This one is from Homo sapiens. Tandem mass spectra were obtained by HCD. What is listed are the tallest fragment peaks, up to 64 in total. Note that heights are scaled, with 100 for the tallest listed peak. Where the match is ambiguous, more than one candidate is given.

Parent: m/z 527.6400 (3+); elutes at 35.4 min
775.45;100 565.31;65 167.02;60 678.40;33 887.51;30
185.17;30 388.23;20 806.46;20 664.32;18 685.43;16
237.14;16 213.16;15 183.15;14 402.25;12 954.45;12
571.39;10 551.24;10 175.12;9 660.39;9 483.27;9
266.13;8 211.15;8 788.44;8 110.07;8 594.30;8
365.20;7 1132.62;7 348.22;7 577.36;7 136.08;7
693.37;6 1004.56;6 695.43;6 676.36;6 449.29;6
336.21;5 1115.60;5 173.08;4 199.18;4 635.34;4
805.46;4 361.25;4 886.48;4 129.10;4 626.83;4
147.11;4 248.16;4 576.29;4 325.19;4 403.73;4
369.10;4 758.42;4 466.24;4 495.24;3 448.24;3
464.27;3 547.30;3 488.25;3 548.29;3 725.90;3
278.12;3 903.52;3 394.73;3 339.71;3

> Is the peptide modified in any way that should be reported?
No, there is none to report.

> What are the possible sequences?
IVVHQTQPLYNIR
P(correct): 0.99

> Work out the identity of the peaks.
175.12 → y1
402.25 → y3
565.31 → y4
775.45 → y6
388.23 → y6++
1004.56 → y8
1132.62 → y9
635.34 → y10++
213.16 → b2
449.29 → b4
577.36 → b5
678.40 → b6
339.71 → b6++
806.46 → b7
403.73 → b7++
903.52 → b8
547.30 → y4-H2O
548.29 → y4-NH3
758.42 → y6-NH3
1115.60 → y9-NH3
626.83 → y10-NH3++
676.36 → y11-NH3++
725.90 → y12-NH3++
660.39 → b6-H2O
788.44 → b7-H2O
394.73 → b7-H2O++
886.48 → b8-NH3
185.17 → a2
183.15 → PL-CO internal
211.15 → PL internal
237.14 → VH internal
266.13 → HQ internal
278.12 → YN internal
336.21 → VVH internal
365.20 → VHQ internal
464.27 → VVHQ internal
466.24 → VHQT internal
488.25 → PLYN internal
495.24 → HQTQ internal
110.07 → imm H
136.08 → imm Y

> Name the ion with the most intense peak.
The ion y6 gives the peak at m/z 775.45; it corresponds to the last 6 residues (PLYNIR), charge 1+.